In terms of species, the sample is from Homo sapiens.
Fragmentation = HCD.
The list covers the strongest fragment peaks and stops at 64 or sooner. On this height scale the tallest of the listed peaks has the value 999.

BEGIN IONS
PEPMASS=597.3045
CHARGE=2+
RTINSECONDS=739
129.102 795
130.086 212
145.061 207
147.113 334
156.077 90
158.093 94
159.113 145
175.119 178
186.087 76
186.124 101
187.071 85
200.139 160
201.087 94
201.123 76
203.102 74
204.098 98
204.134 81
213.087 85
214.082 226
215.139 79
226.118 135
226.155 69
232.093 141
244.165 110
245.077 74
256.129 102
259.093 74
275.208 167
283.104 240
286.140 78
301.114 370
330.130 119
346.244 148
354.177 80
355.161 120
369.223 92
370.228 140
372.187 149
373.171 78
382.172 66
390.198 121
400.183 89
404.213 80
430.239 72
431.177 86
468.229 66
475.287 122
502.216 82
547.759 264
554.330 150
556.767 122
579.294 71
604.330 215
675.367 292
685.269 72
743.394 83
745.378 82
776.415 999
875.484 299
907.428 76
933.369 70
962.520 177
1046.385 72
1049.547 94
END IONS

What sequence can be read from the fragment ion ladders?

Since the precursor at m/z 597.3045 has charge 2+, its neutral mass is 1192.594 Da.

Reading from the C-terminal end, the y series starts at water plus a proton (19.018):
y1 147.113: +128.095 = K
y2 275.208: +128.095 = K
y3 346.244: +71.036 = A
y4 475.287: +129.043 = E
y5 604.330: +129.043 = E
y6 675.367: +71.037 = A
y7 776.415: +101.048 = T
y8 875.484: +99.069 = V
y9 962.520: +87.036 = S
y10 1049.547: +87.027 = S
Step from the last y ion to MH+: 144.05 = a gap consistent with G + S

b series, reading in from the N-terminus, initial value a proton (1.007):
b2 145.061: +144.054 = a gap consistent with G + S
b3 232.093: +87.032 = S

Reading, N- to C-terminus: {144.054}SSVTAEEAKK (unresolved stretches are given as masses).

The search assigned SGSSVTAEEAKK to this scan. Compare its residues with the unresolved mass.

144.054: SG, 144.053 by calculation
Calculated mass 1192.594 Da; observed 1192.594 Da.

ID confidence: very high
Fragment matches: 129.102 is y(1)-18, 130.086 is y(1)-17, 145.061 is b(2), 147.113 is y(1), 200.139 is internal AK, 201.087 is internal AE, 201.123 is internal VT, 204.098 is a(3), 214.082 is b(3)-18, 232.093 is b(3), 259.093 is internal EE, 275.208 is y(2), 301.114 is b(4)-18, 330.130 is internal AEE, 346.244 is y(3), 400.183 is b(5)-18, 431.177 is internal TAEE, 475.287 is y(4), 604.330 is y(5), 675.367 is y(6), 776.415 is y(7), 875.484 is y(8), 962.520 is y(9), 1049.547 is y(10)